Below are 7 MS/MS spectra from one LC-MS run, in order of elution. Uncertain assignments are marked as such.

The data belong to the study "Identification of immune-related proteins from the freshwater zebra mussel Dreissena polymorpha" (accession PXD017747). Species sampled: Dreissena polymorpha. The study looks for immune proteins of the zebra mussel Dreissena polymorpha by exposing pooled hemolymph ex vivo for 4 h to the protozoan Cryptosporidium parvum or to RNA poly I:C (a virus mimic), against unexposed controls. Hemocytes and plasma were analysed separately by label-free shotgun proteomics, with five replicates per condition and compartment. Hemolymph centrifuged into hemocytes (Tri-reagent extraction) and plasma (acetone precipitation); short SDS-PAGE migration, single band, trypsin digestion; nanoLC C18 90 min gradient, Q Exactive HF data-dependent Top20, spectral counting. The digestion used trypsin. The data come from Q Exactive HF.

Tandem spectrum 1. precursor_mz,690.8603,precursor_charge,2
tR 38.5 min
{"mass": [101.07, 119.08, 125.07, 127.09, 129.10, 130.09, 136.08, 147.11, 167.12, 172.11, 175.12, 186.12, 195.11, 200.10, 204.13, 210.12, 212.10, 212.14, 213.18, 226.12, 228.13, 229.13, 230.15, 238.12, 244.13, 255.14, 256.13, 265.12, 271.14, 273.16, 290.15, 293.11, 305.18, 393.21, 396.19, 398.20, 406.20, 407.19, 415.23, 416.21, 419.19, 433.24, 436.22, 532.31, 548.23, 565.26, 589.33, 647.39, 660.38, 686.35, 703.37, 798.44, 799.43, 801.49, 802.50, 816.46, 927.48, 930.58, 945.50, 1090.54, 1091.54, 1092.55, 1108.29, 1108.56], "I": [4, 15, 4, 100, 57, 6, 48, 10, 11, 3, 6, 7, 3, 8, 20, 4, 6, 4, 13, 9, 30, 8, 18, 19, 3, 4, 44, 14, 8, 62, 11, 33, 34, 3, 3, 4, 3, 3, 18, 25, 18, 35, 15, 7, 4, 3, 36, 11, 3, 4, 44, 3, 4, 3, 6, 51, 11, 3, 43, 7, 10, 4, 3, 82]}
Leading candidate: TK(+43.01)YELNGVQTGK (90%)
Annotation: 1108.56 y(10), 273.16 b(2), 129.10 y(1)-H2O, 816.46 y(8), 136.08 imm. Y, 703.37 y(7), 256.13 b(2)-NH3, 945.50 y(9), 589.33 y(6), 433.24 y(4), 305.18 y(3), 293.11 YE internal, 228.13 LN internal, 416.21 y(4)-NH3, 204.13 y(2), 415.23 y(4)-H2O, 419.19 b(3)-NH3, 436.22 b(3), 265.12 YE-CO internal, 927.48 y(9)-H2O, 147.11 y(1), 1091.54 y(10)-NH3, 271.14 NGV internal, 186.12 y(2)-H2O, 1090.54 y(10)-H2O, 532.31 y(5), 130.09 y(1)-NH3, 548.23 b(4)-NH3, 101.07 imm. Q, 799.43 y(8)-NH3, 255.14 b(2)-H2O, 686.35 y(7)-NH3, 406.20 YEL internal, 798.44 y(8)-H2O, 565.26 b(4)

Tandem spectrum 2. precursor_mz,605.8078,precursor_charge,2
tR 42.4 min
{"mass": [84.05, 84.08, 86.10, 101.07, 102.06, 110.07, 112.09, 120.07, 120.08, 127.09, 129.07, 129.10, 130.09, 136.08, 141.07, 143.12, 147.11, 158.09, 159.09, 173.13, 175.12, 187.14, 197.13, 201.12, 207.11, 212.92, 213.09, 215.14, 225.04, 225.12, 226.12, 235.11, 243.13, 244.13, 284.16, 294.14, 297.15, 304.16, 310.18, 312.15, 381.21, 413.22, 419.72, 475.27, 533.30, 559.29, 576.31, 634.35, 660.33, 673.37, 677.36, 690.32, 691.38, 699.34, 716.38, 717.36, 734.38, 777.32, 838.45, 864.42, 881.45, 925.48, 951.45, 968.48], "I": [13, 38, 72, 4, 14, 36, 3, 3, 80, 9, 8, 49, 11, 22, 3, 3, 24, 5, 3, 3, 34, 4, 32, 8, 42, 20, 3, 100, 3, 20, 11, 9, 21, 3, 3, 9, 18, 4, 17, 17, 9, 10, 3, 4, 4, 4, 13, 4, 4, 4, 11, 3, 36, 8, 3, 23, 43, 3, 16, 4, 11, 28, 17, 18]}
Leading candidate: ELSFGTTK(+43.01)ER (90%)
Annotation: 215.14 a(2), 120.08 imm. F, 86.10 imm. L/I, 734.38 y(6), 207.11 SF-CO internal, 175.12 y(1), 717.36 y(6)-NH3, 243.13 b(2), 225.12 b(2)-H2O, 968.48 y(8), 312.15 b(3)-H2O, 951.45 y(8)-NH3, 102.06 a(1), 576.31 y(4), 84.05 imm. E-H2O, 881.45 y(7), 677.36 y(5), 235.11 SF internal, 201.12 LS internal, 158.09 y(1)-NH3, 304.16 y(2), 559.29 y(4)-NH3, 864.42 y(7)-NH3, 660.33 y(5)-NH3, 475.27 y(3), 716.38 y(6)-H2O, 173.13 LS-CO internal, 112.09 imm. R-NH3

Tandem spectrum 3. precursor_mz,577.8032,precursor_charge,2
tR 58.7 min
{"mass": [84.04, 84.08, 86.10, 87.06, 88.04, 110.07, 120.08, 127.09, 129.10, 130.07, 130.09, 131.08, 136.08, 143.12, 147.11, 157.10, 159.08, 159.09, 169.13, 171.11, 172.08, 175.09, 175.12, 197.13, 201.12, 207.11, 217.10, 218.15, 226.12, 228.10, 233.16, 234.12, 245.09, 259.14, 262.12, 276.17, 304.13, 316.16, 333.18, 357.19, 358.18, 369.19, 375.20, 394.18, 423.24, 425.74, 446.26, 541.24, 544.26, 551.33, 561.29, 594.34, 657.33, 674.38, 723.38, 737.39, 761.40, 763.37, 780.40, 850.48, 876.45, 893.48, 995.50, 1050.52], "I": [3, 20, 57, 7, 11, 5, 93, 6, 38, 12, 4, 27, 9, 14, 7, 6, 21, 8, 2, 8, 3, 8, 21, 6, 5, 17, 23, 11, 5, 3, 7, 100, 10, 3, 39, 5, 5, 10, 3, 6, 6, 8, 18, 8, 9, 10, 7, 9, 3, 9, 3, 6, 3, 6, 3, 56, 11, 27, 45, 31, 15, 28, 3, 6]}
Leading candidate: NFLGEK(+43.01)FTR (90%)
Annotation: 234.12 a(2), 120.08 imm. F, 86.10 imm. L/I, 780.40 y(6), 262.12 b(2), 893.48 y(7), 763.37 y(6)-NH3, 175.12 y(1), 375.20 b(3), 876.45 y(7)-NH3, 143.12 LG-CO internal, 245.09 b(2)-NH3, 423.24 y(3), 171.11 LG internal, 87.06 a(1), 594.34 y(4), 357.19 b(3)-H2O, 358.18 b(3)-NH3, 276.17 y(2), 84.04 imm. E-H2O, 723.38 y(5), 259.14 y(2)-NH3

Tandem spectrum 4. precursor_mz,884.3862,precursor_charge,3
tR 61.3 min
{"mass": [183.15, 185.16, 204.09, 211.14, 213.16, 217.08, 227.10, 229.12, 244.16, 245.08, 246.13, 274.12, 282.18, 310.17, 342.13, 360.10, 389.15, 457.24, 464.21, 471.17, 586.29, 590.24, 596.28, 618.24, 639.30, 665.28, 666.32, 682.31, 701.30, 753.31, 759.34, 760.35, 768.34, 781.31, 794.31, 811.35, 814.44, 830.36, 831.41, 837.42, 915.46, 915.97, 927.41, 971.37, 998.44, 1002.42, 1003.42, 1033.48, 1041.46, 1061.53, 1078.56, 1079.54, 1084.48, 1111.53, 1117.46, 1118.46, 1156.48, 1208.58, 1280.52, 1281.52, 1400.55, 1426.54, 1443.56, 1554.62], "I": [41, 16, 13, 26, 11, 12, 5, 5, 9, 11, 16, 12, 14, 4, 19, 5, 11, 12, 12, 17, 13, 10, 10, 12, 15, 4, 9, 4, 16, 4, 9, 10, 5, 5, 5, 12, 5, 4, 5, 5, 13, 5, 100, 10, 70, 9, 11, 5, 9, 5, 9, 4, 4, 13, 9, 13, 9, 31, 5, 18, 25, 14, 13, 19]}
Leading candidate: GGK(+43.01)C(+57.02)HVEC(+57.02)LDEDPIAPEDEFYK (90%)
Annotation: 927.41 y(7), 998.44 y(8), 183.15 PI-CO internal, 1208.58 y(10), 211.14 PI internal, 342.13 EDP internal, 471.17 PEDE internal, 246.13 C(+57.02)L-CO internal, 701.30 y(5), 282.18 PIA internal, 1426.54 b(12)-NH3, 1111.53 y(9), 586.29 y(4), 1443.56 b(12), 457.24 y(3), 811.35 b(7), 217.08 DE-CO internal, 274.12 C(+57.02)L internal, 464.21 y(7)++, 618.24 PEDEF internal, 245.08 DE internal, 389.15 VEC(+57.02) internal, 596.28 y(10)-NH3++, 971.37 b(8), 229.12 VE internal, 227.10 PE internal, 360.10 DED internal, 794.31 b(7)-NH3, 310.17 y(2), 665.28 b(6)-NH3, 682.31 b(6), 1084.48 b(9), 830.36 y(6)

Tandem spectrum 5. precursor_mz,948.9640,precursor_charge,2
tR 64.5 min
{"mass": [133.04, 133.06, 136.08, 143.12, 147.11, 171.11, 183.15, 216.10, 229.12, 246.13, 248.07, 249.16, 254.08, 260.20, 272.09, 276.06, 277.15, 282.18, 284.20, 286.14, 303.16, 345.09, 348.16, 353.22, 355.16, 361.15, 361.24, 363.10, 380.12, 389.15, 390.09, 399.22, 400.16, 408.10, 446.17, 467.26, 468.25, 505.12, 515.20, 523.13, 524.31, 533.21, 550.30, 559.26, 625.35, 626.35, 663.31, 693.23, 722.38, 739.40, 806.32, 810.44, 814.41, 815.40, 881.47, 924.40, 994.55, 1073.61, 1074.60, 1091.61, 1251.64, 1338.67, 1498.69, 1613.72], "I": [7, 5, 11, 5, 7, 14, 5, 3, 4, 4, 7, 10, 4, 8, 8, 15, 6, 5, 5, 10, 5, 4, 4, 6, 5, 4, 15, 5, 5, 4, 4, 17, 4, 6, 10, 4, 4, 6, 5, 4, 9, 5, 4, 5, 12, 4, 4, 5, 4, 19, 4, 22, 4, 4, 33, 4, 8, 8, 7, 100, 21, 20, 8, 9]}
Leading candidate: IGIDC(+57.02)SC(+57.02)PIAANTYTLK (75%); other (25%)
Annotation: 1091.61 y(10), 881.47 y(8), 810.44 y(7), 1251.64 y(11), 1338.67 y(12), 739.40 y(6), 399.22 b(4), 276.06 DC(+57.02) internal, 361.24 y(3), 171.11 b(2), 625.35 y(5), 136.08 imm. Y, 446.17 GIDC(+57.02) internal, 286.14 GID internal, 524.31 y(4), 1613.72 y(14), 1498.69 y(13), 1073.61 y(10)-H2O, 260.20 y(2), 994.55 y(9), 133.04 imm. C(cam), 248.07 C(+57.02)S internal, 147.11 y(1), 408.10 C(+57.02)SC(+57.02) internal, 353.22 PIAA internal, 143.12 a(2), 284.20 b(3), 282.18 PIA internal, 559.26 b(5), 363.10 DC(+57.02)S internal, 390.09 C(+57.02)SC(+57.02)-H2O internal, 229.12 ID internal, 467.26 PIAAN internal, 806.32 b(7), 345.09 DC(+57.02)S-H2O internal, 389.15 IDC(+57.02) internal, 523.13 DC(+57.02)SC(+57.02) internal, 722.38 y(6)-NH3, 216.10 NT internal

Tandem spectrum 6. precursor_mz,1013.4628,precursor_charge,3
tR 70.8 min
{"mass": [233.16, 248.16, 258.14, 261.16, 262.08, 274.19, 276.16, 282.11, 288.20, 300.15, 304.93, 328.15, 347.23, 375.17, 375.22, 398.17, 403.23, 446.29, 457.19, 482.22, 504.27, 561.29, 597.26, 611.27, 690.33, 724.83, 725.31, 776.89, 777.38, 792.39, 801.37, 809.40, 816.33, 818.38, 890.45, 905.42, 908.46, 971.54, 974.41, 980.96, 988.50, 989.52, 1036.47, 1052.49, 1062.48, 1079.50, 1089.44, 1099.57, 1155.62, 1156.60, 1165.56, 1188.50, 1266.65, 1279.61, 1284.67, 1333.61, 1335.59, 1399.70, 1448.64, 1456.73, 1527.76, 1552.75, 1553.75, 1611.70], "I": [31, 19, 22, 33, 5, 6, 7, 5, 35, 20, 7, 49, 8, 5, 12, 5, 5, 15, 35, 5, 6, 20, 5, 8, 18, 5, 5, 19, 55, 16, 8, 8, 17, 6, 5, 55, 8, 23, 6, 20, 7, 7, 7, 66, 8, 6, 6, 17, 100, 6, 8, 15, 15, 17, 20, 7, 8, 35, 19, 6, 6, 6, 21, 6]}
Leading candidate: LFVGGVKDGDTEDDYM(+15.99)NLFSQEGEVEK isolated at M+1 (99%)
Annotation: 1052.49 y(9), 905.42 y(8), 261.16 b(2), 233.16 a(2), 258.14 y(2)-H2O, 561.29 y(5), 1448.64 b(14), 690.33 y(6), 1279.61 y(11), 375.22 y(3), 1165.56 y(10), 801.37 y(7)-NH3, 276.16 y(2), 988.50 b(10), 1333.61 b(13), 1611.70 b(15), 504.27 y(4), 818.38 y(7), 724.83 b(14)++

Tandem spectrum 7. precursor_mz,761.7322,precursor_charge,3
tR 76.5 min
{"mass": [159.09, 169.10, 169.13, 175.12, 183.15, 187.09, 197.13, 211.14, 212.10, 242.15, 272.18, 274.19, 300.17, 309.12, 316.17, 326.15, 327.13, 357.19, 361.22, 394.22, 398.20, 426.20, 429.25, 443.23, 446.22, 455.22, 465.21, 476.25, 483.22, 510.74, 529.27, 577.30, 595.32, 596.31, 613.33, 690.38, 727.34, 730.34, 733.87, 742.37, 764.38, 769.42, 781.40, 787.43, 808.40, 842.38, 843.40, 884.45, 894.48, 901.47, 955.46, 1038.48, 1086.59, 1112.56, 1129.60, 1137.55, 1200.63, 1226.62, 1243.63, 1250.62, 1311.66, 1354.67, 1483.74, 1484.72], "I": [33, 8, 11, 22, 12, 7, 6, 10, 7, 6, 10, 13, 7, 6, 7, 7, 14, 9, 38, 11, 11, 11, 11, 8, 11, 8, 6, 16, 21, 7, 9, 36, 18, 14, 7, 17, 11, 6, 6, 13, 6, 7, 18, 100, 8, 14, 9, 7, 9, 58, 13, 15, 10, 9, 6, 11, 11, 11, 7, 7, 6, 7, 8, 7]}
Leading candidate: QGTGVGLWIQNGK(+43.01)NPLTDSVR (90%)
Annotation: 787.43 y(7), 901.47 y(8), 361.22 y(3), 577.30 y(5), 159.09 imm. W, 175.12 y(1), 483.22 b(6)-NH3, 781.40 b(8)-H2O, 595.32 b(7)-H2O, 690.38 y(6), 476.25 y(4), 596.31 b(7)-NH3, 327.13 b(4)-NH3, 274.19 y(2), 183.15 PL-CO internal, 1137.55 b(11)-NH3, 394.22 y(7)++, 426.20 b(5)-NH3, 1226.62 y(11)-NH3, 272.18 LW-CO internal, 211.14 PL internal, 894.48 b(9)-H2O, 1112.56 y(10)-NH3, 357.19 GLW internal, 443.23 b(5), 769.42 y(7)-H2O, 212.10 NP internal, 1243.63 y(11), 300.17 LW internal, 326.15 b(4)-H2O, 613.33 b(7), 884.45 y(8)-NH3, 1354.67 y(12)-NH3, 242.15 IQ internal, 1129.60 y(10)